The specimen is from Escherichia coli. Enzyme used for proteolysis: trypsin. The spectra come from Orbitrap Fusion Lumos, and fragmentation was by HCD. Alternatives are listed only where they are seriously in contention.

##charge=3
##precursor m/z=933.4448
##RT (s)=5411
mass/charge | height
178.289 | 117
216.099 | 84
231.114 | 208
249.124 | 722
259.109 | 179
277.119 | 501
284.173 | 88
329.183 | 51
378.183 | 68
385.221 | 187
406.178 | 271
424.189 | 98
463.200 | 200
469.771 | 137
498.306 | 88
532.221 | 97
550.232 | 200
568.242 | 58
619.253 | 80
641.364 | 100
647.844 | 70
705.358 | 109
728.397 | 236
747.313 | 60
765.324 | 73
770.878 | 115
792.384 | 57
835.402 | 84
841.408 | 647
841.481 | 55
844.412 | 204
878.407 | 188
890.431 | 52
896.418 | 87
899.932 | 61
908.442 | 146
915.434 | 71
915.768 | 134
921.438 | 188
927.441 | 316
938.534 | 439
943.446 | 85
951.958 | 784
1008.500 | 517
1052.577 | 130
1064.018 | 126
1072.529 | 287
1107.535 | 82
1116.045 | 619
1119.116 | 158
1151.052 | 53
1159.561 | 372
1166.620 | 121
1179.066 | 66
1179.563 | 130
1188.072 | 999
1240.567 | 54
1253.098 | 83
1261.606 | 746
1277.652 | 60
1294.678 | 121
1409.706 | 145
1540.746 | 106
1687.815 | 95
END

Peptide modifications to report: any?
Yes. To report: methylation on E20.

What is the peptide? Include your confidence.
EFFGSSQLSQFMDQNNPLSE(+14.02)ITHK
Match confidence: 90%

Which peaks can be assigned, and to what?
216.10 = internal-SQ, 249.12 = a2, 259.11 = b2-H2O, 277.12 = b2, 284.17 = y2, 329.18 = internal-SQL, 385.22 = y3, 406.18 = b3-H2O, 424.19 = b3, 463.20 = b4-H2O, 469.77 = y8++, 498.31 = y4, 550.23 = b5-H2O, 568.24 = b5, 641.36 = y5, 647.84 = y11++, 705.36 = y12++, 728.40 = y6, 765.32 = b7-H2O, 770.88 = y13++, 792.38 = y21+++, 835.40 = y14-H2O++, 841.41 = y22+++, 841.48 = y7, 844.41 = y14++, 878.41 = b8-H2O, 890.43 = y23+++, 896.42 = b8, 899.93 = y15-NH3++, 908.44 = y15++, 927.44 = p-H2O+++, 938.53 = y8, 943.45 = y16-NH3++, 951.96 = y16++, 1008.50 = y17++, 1052.58 = y9, 1064.02 = y18-NH3++, 1072.53 = y18++, 1107.54 = y19-NH3++, 1116.05 = y19++, 1151.05 = y20-NH3++, 1159.56 = y20++, 1166.62 = y10, 1179.07 = y21-H2O++, 1179.56 = y21-NH3++, 1188.07 = y21++, 1240.57 = b11-H2O, 1253.10 = y22-NH3++, 1261.61 = y22++, 1277.65 = y11-NH3, 1294.68 = y11, 1409.71 = y12, 1540.75 = y13, 1687.82 = y14